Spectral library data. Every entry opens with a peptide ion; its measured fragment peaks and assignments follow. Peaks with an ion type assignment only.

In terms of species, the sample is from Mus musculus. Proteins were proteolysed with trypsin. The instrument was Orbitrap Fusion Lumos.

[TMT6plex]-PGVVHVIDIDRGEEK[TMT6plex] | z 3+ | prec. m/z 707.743
209.1402 84 int(VH-CO)
230.1707 999 intact tag
237.1351 130 int(VH)
336.2039 60 int(VVH)
360.2247 320 b5++
376.2768 220 y1+
384.2455 194 b2+
409.7589 94 b6++
415.7329 34 y5-NH3++
424.2464 249 y5++
455.3190 221 a3+
465.2472 42 int(HVID)
483.3141 408 b3+
505.3196 122 y2+
523.8148 105 b8++
538.3022 358 y7++
554.3878 88 a4+
582.3828 548 b4+
634.3625 48 y3+
691.3840 226 y4+
691.4473 55 a5+
701.8923 36 y10++
702.0717 28 precursor-NH3+++
702.3972 54 y10++ 13C
719.4422 264 b5+
770.4218 92 y11++
770.9236 156 y11++ 13C
790.5156 28 a6+
818.5108 99 b6+
819.9562 72 y12++
820.4578 116 y12++ 13C
830.4587 66 y5-NH3+
847.4854 100 y5+
889.4960 28 y14-NH3++
931.5951 29 b7+
945.4857 56 y6-NH3+
1046.6213 124 b8+
1058.5704 29 y7-NH3+
1075.5961 95 y7+
1173.5984 36 y8-NH3+
1190.6238 61 y8+
1274.7296 37 b10+
1275.7361 46 b10+ 13C
1286.6831 36 y9-NH3+
1303.7083 81 y9+
1304.7102 88 y9+ 13C
1402.7766 66 y10+
1403.7791 68 y10+ 13C
1539.8356 77 y11+
1540.8384 96 y11+ 13C
1638.8925 30 y12+
1639.8997 34 y12+ 13C
Reliability: confident